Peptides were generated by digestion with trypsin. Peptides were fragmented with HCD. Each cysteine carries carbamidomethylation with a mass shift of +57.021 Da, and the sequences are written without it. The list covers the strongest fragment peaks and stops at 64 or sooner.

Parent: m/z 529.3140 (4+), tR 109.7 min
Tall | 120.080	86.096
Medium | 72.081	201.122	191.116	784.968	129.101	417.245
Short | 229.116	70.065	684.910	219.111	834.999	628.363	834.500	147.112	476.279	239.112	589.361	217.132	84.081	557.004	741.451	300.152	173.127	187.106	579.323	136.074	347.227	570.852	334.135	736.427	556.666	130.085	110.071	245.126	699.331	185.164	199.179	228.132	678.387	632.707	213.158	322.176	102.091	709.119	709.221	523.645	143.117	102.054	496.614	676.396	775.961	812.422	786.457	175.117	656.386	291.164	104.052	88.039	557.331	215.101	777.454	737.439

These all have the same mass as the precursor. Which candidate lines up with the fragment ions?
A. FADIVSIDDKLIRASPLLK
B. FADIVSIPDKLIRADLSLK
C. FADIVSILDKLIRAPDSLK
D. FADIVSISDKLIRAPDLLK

Option C: FADIVSILDKLIRAPDSLK. Ion types: b and y; matched: 11 for A, 12 for B, 14 for C and 11 for D.

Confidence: almost certain, 99%
Annotated peaks: 70.065 is imm. P, 72.081 is imm. V, 84.081 is imm. K-NH3, 86.096 is imm. L/I, 88.039 is imm. D, 120.080 is imm. F, 129.101 is y1-H2O, 130.085 is y1-NH3, 147.112 is y1, 173.127 is internal-SI-CO, 185.164 is internal-IV-CO, 187.106 is internal-VS, 191.116 is a2, 201.122 is internal-SI, 213.158 is internal-IV, 219.111 is b2, 229.116 is internal-DI, 300.152 is internal-ADI, 334.135 is b3, 347.227 is y3, 523.645 is y14^3+, 556.666 is y15^3+, 557.004 is y15^3+ isotope, 570.852 is y10^2+, 628.363 is y11^2+, 632.707 is y17^3+, 656.386 is y18^3+, 676.396 is y12-NH3^2+, 684.910 is y12^2+, 741.451 is y13^2+, 775.961 is y14-H2O^2+, 784.968 is y14^2+, 834.500 is y15^2+, 834.999 is y15^2+ isotope